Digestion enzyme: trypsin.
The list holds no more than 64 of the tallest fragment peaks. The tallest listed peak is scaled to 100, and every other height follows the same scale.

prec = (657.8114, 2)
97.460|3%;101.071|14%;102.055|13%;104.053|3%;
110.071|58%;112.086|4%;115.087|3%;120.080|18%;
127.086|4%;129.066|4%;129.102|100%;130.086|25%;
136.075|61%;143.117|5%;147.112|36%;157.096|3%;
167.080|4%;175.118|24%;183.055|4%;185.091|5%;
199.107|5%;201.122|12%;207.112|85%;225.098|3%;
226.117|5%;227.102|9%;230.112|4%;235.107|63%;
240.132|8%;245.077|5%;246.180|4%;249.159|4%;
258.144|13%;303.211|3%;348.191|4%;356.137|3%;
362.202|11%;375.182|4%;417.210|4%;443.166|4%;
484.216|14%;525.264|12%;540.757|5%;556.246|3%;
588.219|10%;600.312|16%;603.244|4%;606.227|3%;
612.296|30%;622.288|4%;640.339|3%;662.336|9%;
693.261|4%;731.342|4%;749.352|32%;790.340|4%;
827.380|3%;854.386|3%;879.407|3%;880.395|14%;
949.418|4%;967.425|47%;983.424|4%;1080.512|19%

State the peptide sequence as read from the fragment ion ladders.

Neutral mass 1313.608 Da (precursor m/z 657.8114, 2+).

The y-ion series, read from the C-terminus, with a start of 19.018 (water plus a proton):
y1 147.112: +128.094 = K
y3 362.202: +215.090 = a gap, perhaps N + T, or Q + S
y4 525.264: +163.062 = Y
y5 612.296: +87.032 = S
y6 749.352: +137.056 = H
y7 880.395: +131.043 = M
y8 967.425: +87.030 = S
y9 1080.512: +113.087 = L/I
Subtracting the last y ion from MH+: 234.10 = a gap, perhaps A + Y, or F + S, or H + P

b-ion ladder, read starting at the N-terminus, from a single proton (1.007):
b2 235.107: +234.100 = a gap, perhaps A + Y, or F + S, or H + P
b3 348.191: +113.084 = L/I

Putting the steps together: <gap 234.100>LSMHSY<gap 215.090>K. This is not a full sequence. L stands for leucine or isoleucine, which have the same mass.

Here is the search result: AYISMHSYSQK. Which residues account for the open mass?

234.100 = AY (calculated 234.100)
215.090 = SQ (calculated 215.091)
The whole peptide comes to 1313.607 Da, against 1313.608 measured.

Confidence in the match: confident
Assignments: Q immonium at 101.071, M immonium at 104.053, H immonium at 110.071, y1-H2O at 129.102, y1-NH3 at 130.086, Y immonium at 136.075, y1 at 147.112, internal IS at 201.122, a2 at 207.112, internal HS at 225.098, b2 at 235.107, y2-NH3 at 258.144, b3 at 348.191, internal SMH at 356.137, y3 at 362.202, y6(2+) at 375.182, b4-H2O at 417.210, internal SMHS at 443.166, y8(2+) at 484.216, y4 at 525.264, y9(2+) at 540.757, y5 at 612.296, y10(2+) at 622.288, y6-H2O at 731.342, y6 at 749.352, y7 at 880.395, y8-H2O at 949.418, y8 at 967.425, y9 at 1080.512